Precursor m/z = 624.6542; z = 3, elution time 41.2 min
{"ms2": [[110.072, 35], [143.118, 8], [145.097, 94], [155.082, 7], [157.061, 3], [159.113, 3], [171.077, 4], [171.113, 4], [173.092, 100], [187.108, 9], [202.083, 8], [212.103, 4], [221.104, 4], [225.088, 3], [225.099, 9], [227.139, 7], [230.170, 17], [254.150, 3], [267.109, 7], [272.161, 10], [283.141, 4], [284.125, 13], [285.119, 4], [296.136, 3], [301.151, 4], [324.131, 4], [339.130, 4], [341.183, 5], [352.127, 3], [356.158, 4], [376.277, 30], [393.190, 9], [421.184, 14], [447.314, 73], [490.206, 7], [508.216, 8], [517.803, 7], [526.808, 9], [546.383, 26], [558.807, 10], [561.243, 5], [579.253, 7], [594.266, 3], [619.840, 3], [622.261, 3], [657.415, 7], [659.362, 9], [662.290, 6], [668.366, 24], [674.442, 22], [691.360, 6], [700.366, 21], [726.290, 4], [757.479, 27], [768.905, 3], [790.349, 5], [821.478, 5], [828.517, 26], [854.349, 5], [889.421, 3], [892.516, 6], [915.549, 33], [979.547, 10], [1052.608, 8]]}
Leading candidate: TAVSNPGEHSAM[+15.9949]QVAK[+229.1629]
How sure: 99%
Calculated monoisotopic mass: 1870.9410 Da
Precursor error: -0.1 ppm
Share of listed intensity explained: 87%
Protein match: Small ribosomal subunit protein mS29 (mRpS29, Q9W253)
Organism: Drosophila melanogaster
Measured neutral mass: 1870.941 Da
Fragment ions: 376.277 y1 +K[+229.1629]; 447.314 y2 +A; 546.383 y3 +V; 674.442 y4 +Q; 821.478 y5 +M[+15.9949]; 892.516 y6 +A; 979.547 y7 +S; 558.807 y8 2+ +H; 700.366 y11 2+ +PGE; 173.092 b2 +TA; 272.161 b3 +V; 657.415 y4-NH3; 757.479 y5-CH4SO; 828.517 y6-CH4SO; 915.549 y7-CH4SO; 1052.608 y8-CH4SO; 526.808 y8-CH4SO 2+; 668.366 y11-CH4SO 2+; 691.360 y11-H2O 2+; 155.082 b2-H2O; 254.150 b3-H2O; 341.183 b4-H2O; 145.097 a2; 143.118 int. AV-CO; 159.113 int. VS-CO; 171.113 int. AV; 187.108 int. VS; 202.083 int. SN; 212.103 int. NP; 225.099 int. HS; 267.109 int. EH; 283.141 int. VSN-H2O; 284.125 int. PGE; 296.136 int. HSA; 301.151 int. VSN; 324.131 int. GEH; 356.158 int. SNPG; 421.184 int. PGEH; 508.216 int. PGEHS; 579.253 int. PGEHSA; 110.072 imm H; 230.170 intact tag

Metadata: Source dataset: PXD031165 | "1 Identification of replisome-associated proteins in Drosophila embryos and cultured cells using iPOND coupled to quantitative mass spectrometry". Organism: Drosophila melanogaster. Conditions of this sample: extract: iPOND streptavidin pull-down of EdU-labelled nascent chromatin; multiplexed conditions: EdU pulse and thymidine chase replicates. Digestion protease: trypsin. Note that fragmentation was by HCD.